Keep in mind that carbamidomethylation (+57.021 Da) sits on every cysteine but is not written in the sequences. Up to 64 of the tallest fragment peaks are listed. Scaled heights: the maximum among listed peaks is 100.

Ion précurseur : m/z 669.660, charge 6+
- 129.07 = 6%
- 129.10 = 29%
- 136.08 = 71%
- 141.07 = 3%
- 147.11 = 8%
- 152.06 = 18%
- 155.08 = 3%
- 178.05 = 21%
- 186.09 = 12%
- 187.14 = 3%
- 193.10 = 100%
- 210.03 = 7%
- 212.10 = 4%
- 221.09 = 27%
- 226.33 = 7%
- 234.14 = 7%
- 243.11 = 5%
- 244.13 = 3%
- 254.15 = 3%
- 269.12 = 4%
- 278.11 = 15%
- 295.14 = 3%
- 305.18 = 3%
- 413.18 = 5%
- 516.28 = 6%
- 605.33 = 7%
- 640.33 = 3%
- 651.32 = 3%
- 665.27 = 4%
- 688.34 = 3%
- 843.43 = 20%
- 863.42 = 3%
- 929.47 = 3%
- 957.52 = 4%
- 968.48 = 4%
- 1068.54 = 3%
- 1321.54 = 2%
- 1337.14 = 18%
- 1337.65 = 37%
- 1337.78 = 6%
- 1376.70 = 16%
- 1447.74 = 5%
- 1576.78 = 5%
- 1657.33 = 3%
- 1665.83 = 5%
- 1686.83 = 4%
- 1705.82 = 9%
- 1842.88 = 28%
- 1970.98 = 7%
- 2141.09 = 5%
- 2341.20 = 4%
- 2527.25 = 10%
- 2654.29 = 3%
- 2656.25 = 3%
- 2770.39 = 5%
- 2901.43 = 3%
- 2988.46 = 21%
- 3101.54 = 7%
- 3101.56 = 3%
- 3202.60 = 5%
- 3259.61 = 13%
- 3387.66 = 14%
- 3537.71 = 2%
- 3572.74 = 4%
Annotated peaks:
129.07,int GA
129.10,y1-H2O
136.08,imm Y
147.11,y1
155.08,int PG
186.09,int GQ
193.10,a2
212.10,int NP
221.09,b2
234.14,y2
243.11,int GQG
244.13,int DK
278.11,b3
305.18,y3
516.28,y5
640.33,y12²⁺
665.27,b7-H2O
929.47,y9
1068.54,y10-NH3
1376.70,y13
1447.74,y14
1576.78,y15
1657.33,y32-NH3²⁺
1665.83,y32²⁺
1705.82,y16
1842.88,y17
1970.98,y18
2141.09,y20
2341.20,y22
2527.25,y24
2770.39,y26
2901.43,y27
2988.46,y28
3101.54,y29
3202.60,y30
3259.61,y31
3387.66,y33
3572.74,y35
Peptide call: GYGYGQGAGTLSMDKGESLGIKHEEAPGHRPTTNPNASK (99%)
Mods: none | Theoretical neutral mass: 4011.9133 Da | Share of listed intensity explained: 71% | Neutral mass: 4011.916 Da | Stretches of unproven order: G1-Y2, G5-Q6, D14-K15, G16-E17, S18-L19, G20-I21, G28-R30, P31-N34, P35-N36

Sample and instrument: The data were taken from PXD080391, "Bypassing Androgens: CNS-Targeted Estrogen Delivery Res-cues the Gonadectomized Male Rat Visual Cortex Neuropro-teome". Source species: Rattus norvegicus. Recorded for this sample: strain: Brown Norway; material: visual cortex. For digestion, trypsin was used. The mass spectrometer was Orbitrap Exploris 480.